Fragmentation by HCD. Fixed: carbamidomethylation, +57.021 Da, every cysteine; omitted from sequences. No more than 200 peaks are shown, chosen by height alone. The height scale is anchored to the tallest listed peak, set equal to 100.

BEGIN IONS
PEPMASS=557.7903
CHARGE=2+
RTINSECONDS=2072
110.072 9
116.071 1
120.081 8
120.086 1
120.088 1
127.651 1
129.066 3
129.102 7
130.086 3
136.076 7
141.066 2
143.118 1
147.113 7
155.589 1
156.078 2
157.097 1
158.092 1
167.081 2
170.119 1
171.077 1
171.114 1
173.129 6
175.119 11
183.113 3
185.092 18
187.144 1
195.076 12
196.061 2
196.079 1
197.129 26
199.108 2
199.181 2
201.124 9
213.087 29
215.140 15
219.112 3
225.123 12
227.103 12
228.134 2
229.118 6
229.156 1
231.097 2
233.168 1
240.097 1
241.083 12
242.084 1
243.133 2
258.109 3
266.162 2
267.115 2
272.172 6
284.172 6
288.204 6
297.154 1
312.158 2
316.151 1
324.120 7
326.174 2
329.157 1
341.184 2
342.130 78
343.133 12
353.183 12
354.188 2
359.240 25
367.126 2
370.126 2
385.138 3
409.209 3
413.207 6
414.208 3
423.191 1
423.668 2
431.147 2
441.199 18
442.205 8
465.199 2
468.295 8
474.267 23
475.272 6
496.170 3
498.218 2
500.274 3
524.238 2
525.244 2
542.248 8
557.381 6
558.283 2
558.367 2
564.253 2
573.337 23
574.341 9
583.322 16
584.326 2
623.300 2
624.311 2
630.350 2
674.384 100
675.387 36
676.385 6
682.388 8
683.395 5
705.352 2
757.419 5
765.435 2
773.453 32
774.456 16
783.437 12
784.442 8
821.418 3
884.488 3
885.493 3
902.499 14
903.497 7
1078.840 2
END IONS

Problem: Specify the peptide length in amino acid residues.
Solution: Peptide length = 10 residues.

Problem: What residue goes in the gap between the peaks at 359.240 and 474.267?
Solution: Measured gap 115.027 versus residue mass 115.027: a match to aspartate (D).

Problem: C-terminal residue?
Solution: Arginine, R.

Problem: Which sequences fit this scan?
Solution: DPEVTVDALR, probability 0.99

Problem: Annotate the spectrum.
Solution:
| m/z | ion |
|---|---|
| 158.092 | y1-NH3 |
| 173.129 | internal VT-CO |
| 175.119 | y1 |
| 183.113 | internal VT-H2O |
| 185.092 | a2 |
| 195.076 | b2-H2O |
| 196.079 | b2-H2O+i |
| 199.108 | internal PE-CO |
| 201.124 | internal VT |
| 213.087 | b2 |
| 227.103 | internal PE |
| 229.118 | internal EV |
| 288.204 | y2 |
| 316.151 | internal TVD |
| 324.120 | b3-H2O |
| 326.174 | internal PEV |
| 342.130 | b3 |
| 343.133 | b3+i |
| 359.240 | y3 |
| 413.207 | a4 |
| 414.208 | a4+i |
| 423.191 | b4-H2O |
| 441.199 | b4 |
| 442.205 | b4+i |
| 474.267 | y4 |
| 475.272 | y4+i |
| 500.274 | y9^2 |
| 524.238 | b5-H2O |
| 542.248 | b5 |
| 573.337 | y5 |
| 574.341 | y5+i |
| 623.300 | b6-H2O |
| 674.384 | y6 |
| 675.387 | y6+i |
| 676.385 | y6+2i |
| 773.453 | y7 |
| 774.456 | y7+i |
| 884.488 | y8-H2O |
| 885.493 | y8-H2O+i |
| 902.499 | y8 |
| 903.497 | y8+i |